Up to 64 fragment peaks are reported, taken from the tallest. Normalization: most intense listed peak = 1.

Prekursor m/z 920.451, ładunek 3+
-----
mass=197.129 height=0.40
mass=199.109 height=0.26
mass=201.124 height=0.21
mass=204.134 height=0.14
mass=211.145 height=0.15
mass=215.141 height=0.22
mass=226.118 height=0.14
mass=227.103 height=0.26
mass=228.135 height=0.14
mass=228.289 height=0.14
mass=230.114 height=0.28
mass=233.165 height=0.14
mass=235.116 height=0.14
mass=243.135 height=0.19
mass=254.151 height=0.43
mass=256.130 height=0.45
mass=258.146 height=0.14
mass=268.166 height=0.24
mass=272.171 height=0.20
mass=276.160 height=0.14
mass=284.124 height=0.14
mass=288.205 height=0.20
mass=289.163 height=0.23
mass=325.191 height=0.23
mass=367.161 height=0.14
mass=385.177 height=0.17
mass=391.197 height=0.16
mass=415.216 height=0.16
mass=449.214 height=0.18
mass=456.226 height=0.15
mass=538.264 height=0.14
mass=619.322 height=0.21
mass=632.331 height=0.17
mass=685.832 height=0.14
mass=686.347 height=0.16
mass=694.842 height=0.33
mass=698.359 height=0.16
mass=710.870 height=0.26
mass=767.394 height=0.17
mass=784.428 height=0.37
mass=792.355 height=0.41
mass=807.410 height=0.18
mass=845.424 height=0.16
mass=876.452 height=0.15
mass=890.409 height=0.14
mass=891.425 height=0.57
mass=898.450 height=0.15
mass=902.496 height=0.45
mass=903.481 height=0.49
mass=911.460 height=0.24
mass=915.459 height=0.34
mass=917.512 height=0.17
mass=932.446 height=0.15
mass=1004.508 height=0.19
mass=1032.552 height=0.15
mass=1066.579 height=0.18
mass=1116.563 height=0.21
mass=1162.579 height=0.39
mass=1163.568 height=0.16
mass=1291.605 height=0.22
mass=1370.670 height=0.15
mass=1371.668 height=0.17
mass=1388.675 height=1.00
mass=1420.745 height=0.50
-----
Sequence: no confident match

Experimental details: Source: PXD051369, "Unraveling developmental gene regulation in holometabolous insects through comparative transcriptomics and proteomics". The sample was prepared from Bombyx mori. The sample: material: whole animal; time: pupa, day 3 post-pupation; stage: pupa. Digestion: trypsin. How were the spectra acquired? On Orbitrap Exploris 480, using HCD.